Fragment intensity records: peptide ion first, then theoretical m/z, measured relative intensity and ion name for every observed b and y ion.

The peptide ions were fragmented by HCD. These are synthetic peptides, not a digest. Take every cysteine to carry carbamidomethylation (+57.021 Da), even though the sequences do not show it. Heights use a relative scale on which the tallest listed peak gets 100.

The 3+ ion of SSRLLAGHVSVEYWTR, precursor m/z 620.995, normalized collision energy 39
175.071(2) "b2"
175.119(29) "y1"
276.167(5) "y2"
331.172(6) "b3"
411.733(29) "b8++"
444.257(2) "b4"
461.267(5) "b9++"
462.246(8) "y3"
504.783(4) "b10++"
557.341(7) "b5"
625.309(22) "y4"
628.378(11) "b6"
685.399(100) "b7"
700.370(13) "b13++"
754.352(18) "y5"
822.458(18) "b8"
853.420(14) "y6"
940.452(58) "y7"
1039.521(16) "y8"

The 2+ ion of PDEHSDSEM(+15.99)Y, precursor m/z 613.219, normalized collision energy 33
182.081(46) "y1"
213.087(30) "b2"
329.117(49) "y2"
341.127(6) "b6++"
342.130(14) "b3"
384.643(11) "b7++"
449.165(49) "b8++"
479.188(26) "b4"
522.682(49) "b9++"
566.221(14) "b5"
681.247(42) "b6"
768.279(30) "b7"
897.322(100) "b8"
1044.357(26) "b9"

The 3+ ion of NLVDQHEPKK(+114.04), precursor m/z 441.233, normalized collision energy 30
228.134(25) "b2"
261.156(26) "y1"
327.203(7) "b3"
354.177(6) "b6++"
376.706(16) "y5++"
389.251(8) "y2"
440.735(15) "y6++"
486.303(57) "y3"
498.249(52) "y7++"
531.272(3) "b9++"
547.783(100) "y8++"
604.325(26) "y9++"
615.346(15) "y4"
752.405(21) "y5"
995.490(4) "y7"

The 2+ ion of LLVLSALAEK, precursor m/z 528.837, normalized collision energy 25
147.113(2) "y1"
227.175(99) "b2"
276.155(2) "y2"
326.244(32) "b3"
347.193(4) "y3"
415.753(9) "y8++"
439.328(4) "b4"
460.277(3) "y4"
472.295(2) "y9++"
526.360(1) "b5"
531.314(8) "y5"
618.346(42) "y6"
731.430(56) "y7"
830.498(100) "y8"
943.582(8) "y9"

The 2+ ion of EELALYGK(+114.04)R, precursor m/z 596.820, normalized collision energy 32
175.119(7) "y1"
259.092(40) "b2"
319.174(1) "y4++"
372.177(17) "b3"
375.716(3) "y5++"
417.257(4) "y2"
443.214(11) "b4"
467.777(2) "y7++"
474.278(44) "y3"
556.298(2) "b5"
637.342(100) "y4"
750.426(75) "y5"
821.463(65) "y6"
934.547(31) "y7"

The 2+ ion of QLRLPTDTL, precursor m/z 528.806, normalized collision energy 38
132.102(39) "y1"
233.150(25) "y2"
242.150(3) "b2"
256.171(2) "b4++"
304.698(2) "b5++"
355.221(1) "b6++"
398.251(24) "b3"
463.259(3) "b8++"
511.335(16) "b4"
546.277(3) "y5"
608.388(2) "b5"
709.436(14) "b6"
815.462(11) "y7"
824.462(100) "b7"
925.510(8) "b8"
928.546(3) "y8"

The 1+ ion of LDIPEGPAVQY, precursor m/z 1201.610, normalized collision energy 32
229.118(4) "b2"
310.140(30) "y2"
342.202(7) "b3"
409.208(12) "y3"
439.255(4) "b4"
480.245(1) "y4"
568.298(12) "b5"
577.298(44) "y5"
625.319(8) "b6"
634.320(40) "y6"
763.362(2) "y7"
793.409(16) "b8"
860.415(100) "y8"
892.477(18) "b9"
973.499(10) "y9"
1020.536(5) "b10"

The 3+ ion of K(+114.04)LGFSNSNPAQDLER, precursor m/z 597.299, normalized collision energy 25
175.119(4) "y1"
304.162(3) "y2"
330.669(2) "y5++"
356.229(9) "b2"
381.201(2) "b6++"
413.251(3) "b3"
414.714(95) "y7++"
417.246(6) "y3"
424.717(4) "b7++"
471.736(6) "y8++"
481.738(7) "b8++"
515.252(2) "y9++"
530.265(5) "b9++"
532.273(17) "y4"
560.319(7) "b4"
565.783(3) "b10++"
647.351(8) "b5"
660.331(47) "y5"
731.368(21) "y6"
761.394(13) "b6"
828.421(100) "y7"
848.426(15) "b7"
942.464(5) "y8"
962.469(26) "b8"
1029.496(1) "y9"
1130.559(1) "b10"

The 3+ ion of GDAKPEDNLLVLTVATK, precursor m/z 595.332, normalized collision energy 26
147.113(2) "y1"
173.056(2) "b2"
248.160(5) "y2"
316.703(1) "y6++"
319.198(6) "y3"
366.237(5) "y7++"
372.188(2) "b4"
414.180(11) "b8++"
418.266(8) "y4"
422.779(2) "y8++"
470.722(19) "b9++"
519.314(30) "y5"
527.264(11) "b10++"
576.798(4) "b11++"
598.283(2) "b6"
632.398(73) "y6"
713.310(6) "b7"
731.466(100) "y7"
806.469(1) "y15++"
827.353(54) "b8"
844.550(42) "y8"
940.437(60) "b9"
957.634(2) "y9"
1053.521(16) "b10"
1152.589(3) "b11"